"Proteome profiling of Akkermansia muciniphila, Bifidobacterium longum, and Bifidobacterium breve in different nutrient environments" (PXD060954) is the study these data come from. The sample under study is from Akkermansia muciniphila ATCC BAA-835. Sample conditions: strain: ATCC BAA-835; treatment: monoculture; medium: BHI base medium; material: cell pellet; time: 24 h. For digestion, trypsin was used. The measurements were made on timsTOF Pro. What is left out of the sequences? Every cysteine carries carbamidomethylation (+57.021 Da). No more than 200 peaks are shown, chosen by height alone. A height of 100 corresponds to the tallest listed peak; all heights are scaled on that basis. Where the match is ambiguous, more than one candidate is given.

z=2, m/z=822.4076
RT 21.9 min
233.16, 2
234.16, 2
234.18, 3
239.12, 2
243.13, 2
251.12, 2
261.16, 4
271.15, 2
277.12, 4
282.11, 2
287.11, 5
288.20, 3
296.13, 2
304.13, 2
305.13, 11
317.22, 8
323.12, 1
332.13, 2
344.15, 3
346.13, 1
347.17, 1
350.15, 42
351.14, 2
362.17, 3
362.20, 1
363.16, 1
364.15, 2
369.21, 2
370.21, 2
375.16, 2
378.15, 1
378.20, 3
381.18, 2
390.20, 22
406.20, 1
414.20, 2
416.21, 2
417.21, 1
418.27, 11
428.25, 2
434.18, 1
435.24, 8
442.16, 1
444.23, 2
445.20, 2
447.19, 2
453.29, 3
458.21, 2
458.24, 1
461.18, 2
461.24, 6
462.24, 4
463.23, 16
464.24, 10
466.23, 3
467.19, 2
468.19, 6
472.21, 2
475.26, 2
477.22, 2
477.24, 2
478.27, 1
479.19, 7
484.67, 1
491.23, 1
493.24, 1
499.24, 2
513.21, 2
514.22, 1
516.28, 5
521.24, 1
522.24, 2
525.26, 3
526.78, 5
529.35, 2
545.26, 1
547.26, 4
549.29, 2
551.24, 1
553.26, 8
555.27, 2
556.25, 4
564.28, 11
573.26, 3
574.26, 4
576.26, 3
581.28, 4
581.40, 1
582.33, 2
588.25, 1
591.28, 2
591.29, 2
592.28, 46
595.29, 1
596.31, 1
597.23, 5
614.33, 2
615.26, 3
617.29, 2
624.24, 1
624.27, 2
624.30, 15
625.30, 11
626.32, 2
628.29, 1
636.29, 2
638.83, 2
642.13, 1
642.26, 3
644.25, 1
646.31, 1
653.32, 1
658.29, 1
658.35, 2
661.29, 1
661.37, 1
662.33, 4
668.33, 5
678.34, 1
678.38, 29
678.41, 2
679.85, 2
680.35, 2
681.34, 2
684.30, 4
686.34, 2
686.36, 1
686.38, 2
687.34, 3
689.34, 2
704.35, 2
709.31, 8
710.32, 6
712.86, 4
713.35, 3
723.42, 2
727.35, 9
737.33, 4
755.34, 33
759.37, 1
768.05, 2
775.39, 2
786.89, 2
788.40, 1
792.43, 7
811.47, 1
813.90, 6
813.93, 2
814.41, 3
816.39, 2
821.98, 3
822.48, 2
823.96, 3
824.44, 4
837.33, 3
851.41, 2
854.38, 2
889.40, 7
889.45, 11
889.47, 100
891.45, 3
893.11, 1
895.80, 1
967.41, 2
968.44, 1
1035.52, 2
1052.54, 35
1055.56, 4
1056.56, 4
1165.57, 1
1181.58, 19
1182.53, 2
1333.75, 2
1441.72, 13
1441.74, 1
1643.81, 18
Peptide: AMFLEYPNPYTLGK
Estimated confidence: almost certain, 99%
Molecular formula: C78H114N16O21S
Precursor error: -3.6 ppm
Bonds covered: 10 of 13
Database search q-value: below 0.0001
From protein: Glycoside hydrolase family 31 (Amuc_1008, B2UQU9)
Position in protein: 585-598
Neutral mass: 1642.801 Da
Residues the ladder does not order: P9-Y10, L12-K14
Peak assignments: 889.47 = y8 | 592.28 = b5 | 350.15 = b3 | 1052.54 = y9 | 755.34 = b6 | 678.38 = y6 | 390.20 = internal-FLE | 1181.58 = y10 | 1643.81 = p | 463.23 = b4 | 1441.72 = y12 | 418.27 = y4 | 564.28 = a5 | 464.24 = b4 13C | 727.35 = a6 | 435.24 = a4 | 317.22 = y3 | 792.43 = y7 | 813.90 = p-NH3++ | 526.78 = y9++ | 261.16 = internal-FL | 712.86 = y12-NH3++ | 737.33 = b6-H2O | 574.26 = b5-H2O | 362.17 = internal-PYT | 378.20 = internal-YTL | 233.16 = internal-FL-CO | 591.29 = y10++ | 786.89 = y13++ | 775.39 = y7-NH3 | 243.13 = internal-LE | 475.26 = internal-PYTL | 638.83 = y11-H2O++ | 375.16 = internal-YPN | 1035.52 = y9-NH3 | 406.20 = internal-LEY | 521.24 = internal-MFLE